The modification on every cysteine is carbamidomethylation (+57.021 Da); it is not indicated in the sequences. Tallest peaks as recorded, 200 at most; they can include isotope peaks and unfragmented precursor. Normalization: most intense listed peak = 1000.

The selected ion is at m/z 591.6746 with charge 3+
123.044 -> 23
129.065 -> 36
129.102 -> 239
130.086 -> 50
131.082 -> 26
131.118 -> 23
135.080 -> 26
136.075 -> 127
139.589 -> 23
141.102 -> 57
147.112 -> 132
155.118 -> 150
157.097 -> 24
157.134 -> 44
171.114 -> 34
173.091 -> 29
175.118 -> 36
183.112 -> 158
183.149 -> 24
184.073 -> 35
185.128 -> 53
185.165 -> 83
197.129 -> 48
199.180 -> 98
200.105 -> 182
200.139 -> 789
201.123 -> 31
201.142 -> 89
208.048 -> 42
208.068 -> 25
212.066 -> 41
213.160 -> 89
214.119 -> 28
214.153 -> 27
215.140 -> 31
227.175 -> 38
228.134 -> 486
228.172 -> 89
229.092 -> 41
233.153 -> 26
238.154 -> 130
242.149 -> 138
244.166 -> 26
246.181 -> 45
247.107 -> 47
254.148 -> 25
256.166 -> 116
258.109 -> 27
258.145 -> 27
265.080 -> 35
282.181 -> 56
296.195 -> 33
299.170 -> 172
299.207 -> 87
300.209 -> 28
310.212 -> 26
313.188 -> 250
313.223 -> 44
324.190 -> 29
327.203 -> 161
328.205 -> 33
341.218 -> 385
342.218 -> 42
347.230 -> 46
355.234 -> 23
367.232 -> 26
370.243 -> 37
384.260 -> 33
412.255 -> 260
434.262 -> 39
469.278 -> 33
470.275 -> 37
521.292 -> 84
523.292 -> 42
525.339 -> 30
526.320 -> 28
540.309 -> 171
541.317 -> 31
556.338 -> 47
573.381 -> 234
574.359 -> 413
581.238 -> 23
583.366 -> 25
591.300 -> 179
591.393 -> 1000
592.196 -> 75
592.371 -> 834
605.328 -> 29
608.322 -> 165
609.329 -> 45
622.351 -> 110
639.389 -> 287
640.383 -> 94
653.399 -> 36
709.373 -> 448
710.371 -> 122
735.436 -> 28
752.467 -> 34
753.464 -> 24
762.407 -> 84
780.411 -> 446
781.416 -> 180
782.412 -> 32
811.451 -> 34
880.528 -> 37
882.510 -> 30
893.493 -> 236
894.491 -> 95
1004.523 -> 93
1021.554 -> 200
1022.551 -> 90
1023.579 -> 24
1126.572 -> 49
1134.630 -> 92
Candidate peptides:
1. NLLAQVIQIATSSSTVK (prob. 99%)
Formula: C77H137N21O26
Calculated mass: 1772.0044 Da
Explained intensity: 58%
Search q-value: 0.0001
Taxon: Taeniopygia guttata
Neutral mass: 1772.002 Da
Matched peaks: 129.10 y1-H2O, 130.09 y1-NH3, 147.11 y1, 157.13 internal LA-CO, 173.09 internal AT, 183.11 internal TV-H2O, 185.13 internal LA, 185.17 internal VI-CO, 199.18 internal LL-CO, 200.14 a2, 201.12 internal TV, 201.14 a2 isotope, 213.16 internal VI, 214.15 internal IQ-CO, 227.18 internal LL, 228.13 b2, 228.17 y2-H2O, 242.15 internal IQ, 246.18 y2, 299.17 internal AQV, 313.19 internal LAQ, 313.22 a3, 324.19 b3-NH3, 341.22 b3, 342.22 b3 isotope, 347.23 y3, 355.23 internal IQI, 384.26 a4, 412.26 b4, 434.26 y4, 469.28 internal QVIQ, 521.29 y5, 523.29 b5-NH3, 540.31 b5, 541.32 b5 isotope, 608.32 y6, 609.33 y6 isotope, 622.35 b6-NH3, 639.39 b6, 709.37 y7, 710.37 y7 isotope, 735.44 b7-NH3, 752.47 b7, 753.46 b7 isotope, 762.41 y8-H2O, 780.41 y8, 781.42 y8 isotope, 880.53 b8, 893.49 y9, 894.49 y9 isotope, 1004.52 y10-NH3, 1021.55 y10, 1022.55 y10 isotope, 1134.63 y11

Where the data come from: Sample origin: Taeniopygia guttata. Sample conditions: run type: fraction series; extract: RIPA buffer protein extract, SDS-PAGE in-gel tryptic digest. The enzyme used for digestion was trypsin. These are HCD spectra acquired on Q Exactive.